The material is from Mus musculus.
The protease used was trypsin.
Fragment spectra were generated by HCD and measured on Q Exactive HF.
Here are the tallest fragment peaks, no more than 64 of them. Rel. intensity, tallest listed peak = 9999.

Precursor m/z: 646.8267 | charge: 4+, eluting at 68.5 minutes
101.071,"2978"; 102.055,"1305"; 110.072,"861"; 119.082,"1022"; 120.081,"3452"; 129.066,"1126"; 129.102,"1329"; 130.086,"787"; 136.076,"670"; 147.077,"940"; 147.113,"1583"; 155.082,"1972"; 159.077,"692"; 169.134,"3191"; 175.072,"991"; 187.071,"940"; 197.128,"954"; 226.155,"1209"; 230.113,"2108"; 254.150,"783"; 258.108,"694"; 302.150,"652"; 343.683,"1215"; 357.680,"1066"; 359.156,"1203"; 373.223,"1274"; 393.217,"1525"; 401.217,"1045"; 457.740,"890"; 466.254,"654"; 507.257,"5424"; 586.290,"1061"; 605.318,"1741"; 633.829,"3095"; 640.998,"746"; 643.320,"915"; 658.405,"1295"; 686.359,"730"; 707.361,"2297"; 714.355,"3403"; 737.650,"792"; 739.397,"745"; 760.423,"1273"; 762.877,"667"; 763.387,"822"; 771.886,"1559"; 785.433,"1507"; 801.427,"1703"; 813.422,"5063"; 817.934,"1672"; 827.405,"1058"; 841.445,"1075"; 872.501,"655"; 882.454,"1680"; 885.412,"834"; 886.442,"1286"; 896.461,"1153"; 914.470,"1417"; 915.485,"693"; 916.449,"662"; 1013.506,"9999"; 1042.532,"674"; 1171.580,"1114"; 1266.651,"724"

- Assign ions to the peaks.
    147.113 y1
  801.427 y6
  401.217 y6 2+
  916.449 y7
  1013.506 y8
  507.257 y8 2+
  605.318 y10 2+
  1266.651 y11
  633.829 y11 2+
  707.361 y12 2+
  771.886 y13 2+
  886.442 y15 2+
  187.071 b2
  643.320 b6
  714.355 b7
  357.680 b7 2+
  813.422 b8
  914.470 b9
  457.740 b9 2+
  1042.532 b10
  1171.580 b11
  586.290 b11 2+
  129.102 y1-H2O
  130.086 y1-NH3
  147.077 y2-NH3 2+
  762.877 y13-H2O 2+
  827.405 y14-NH3 2+
  896.461 b9-H2O
  159.077 a2
  686.359 a7
  785.433 a8
  155.082 int. GP
  169.134 int. PV-CO
  197.128 int. PV
  230.113 int. TQ
  254.150 int. GPV
  258.108 int. QE
  302.150 int. FGP
  359.156 int. TQE
  101.071 imm(Q)
  102.055 imm(E)
  120.081 imm(F)
  136.076 imm(Y)

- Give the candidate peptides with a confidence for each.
  AN[Deamidated]SVRNAVTQEFGPVPDTARYYK [probable]

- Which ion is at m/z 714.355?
  m/z 714.355 = b7; the first 7 residues (ANSVRNA), charge 1+.

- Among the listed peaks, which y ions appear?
  y1, y6, y7, y8, y10, y11, y12, y13 and y15.